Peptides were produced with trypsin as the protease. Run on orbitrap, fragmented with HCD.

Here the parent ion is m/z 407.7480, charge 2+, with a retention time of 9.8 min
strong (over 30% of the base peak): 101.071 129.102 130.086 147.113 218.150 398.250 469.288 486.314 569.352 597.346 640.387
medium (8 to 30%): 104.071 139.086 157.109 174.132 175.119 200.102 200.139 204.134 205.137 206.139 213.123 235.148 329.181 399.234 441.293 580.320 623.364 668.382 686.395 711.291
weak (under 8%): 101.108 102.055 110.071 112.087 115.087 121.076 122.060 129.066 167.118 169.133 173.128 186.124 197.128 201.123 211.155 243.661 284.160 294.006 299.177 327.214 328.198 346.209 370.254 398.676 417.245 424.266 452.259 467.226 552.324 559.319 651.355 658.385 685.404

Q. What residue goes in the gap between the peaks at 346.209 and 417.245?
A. The residue mass of alanine (A) is 71.037, which matches the gap of 71.036.

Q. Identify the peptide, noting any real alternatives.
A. RVAAAQAK [0.99]

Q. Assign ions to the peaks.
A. 129.102 is y1-H2O | 469.288 is b5 | 147.113 is y1 | 597.346 is b6 | 130.086 is y1-NH3 | 640.387 is a7 | 218.150 is y2 | 101.071 is Q immonium | 398.250 is b4 | 569.352 is a6 | 668.382 is b7 | 441.293 is a5 | 399.234 is parent-NH3²⁺ | 235.148 is b5²⁺ | 580.320 is b6-NH3 | 329.181 is y3-NH3 | 200.139 is y2-H2O | 200.102 is AQ internal | 370.254 is a4 | 651.355 is b7-NH3 | 452.259 is b5-NH3 | 101.108 is K immonium | 201.123 is y2-NH3 | 327.214 is b3 | 559.319 is y6 | 112.087 is R-NH3 immonium | 299.177 is b6²⁺ | 328.198 is y3-H2O | 658.385 is y7 | 417.245 is y4 | 346.209 is y3